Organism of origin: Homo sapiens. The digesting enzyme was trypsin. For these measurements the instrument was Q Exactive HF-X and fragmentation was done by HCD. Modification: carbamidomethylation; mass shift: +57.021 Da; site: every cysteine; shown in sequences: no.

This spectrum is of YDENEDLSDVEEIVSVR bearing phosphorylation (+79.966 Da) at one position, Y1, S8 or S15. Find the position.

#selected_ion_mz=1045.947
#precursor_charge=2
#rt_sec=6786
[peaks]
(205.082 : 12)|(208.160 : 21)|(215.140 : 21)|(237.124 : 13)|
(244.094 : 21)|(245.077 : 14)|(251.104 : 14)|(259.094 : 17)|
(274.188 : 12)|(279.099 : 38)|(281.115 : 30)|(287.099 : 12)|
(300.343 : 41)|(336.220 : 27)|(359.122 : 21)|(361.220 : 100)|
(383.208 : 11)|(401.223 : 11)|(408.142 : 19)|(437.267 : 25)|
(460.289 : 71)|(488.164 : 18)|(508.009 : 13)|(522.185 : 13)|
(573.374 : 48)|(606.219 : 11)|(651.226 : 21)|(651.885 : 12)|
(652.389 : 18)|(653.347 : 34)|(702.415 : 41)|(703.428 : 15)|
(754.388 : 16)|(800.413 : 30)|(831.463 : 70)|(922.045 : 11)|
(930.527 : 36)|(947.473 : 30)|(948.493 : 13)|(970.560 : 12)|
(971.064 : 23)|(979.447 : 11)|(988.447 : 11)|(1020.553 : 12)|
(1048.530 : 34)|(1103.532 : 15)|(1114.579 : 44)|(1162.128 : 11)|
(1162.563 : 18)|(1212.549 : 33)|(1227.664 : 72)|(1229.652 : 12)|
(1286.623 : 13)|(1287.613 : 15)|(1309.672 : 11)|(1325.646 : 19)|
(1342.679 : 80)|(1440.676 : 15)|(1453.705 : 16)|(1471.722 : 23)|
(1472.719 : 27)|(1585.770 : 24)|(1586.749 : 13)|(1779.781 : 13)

S8, not Y1, is consistent with b(2) at 279.099, b(5) at 651.226 and y(10) at 1212.549. Ion evidence (y(3) at 361.220, y(4) at 460.289 and y(7) at 831.463) fits S8, not S15. The position is S8, as in YDENEDLS(ph)DVEEIVSVR.

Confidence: very high, 99%
Matched peaks:
y(3)	361.220
y(12)-H3PO4	1342.679
y(11)-H3PO4	1227.664
y(4)	460.289
y(7)	831.463
y(5)	573.374
y(10)-H3PO4	1114.579
y(6)	702.415
b(2)	279.099
y(8)	930.527
y(10)	1212.549
y(13)-H3PO4 isotope	1472.719
y(14)-H3PO4	1585.770
y(13)-H3PO4	1471.722
internal DEN	359.122
b(5)	651.226
internal EN	244.094
y(11)	1325.646
b(3)	408.142
internal DENE	488.164
internal EE	259.094
y(12)	1440.676
a(2)	251.104
internal DE	245.077
b(4)	522.185
y(2)	274.188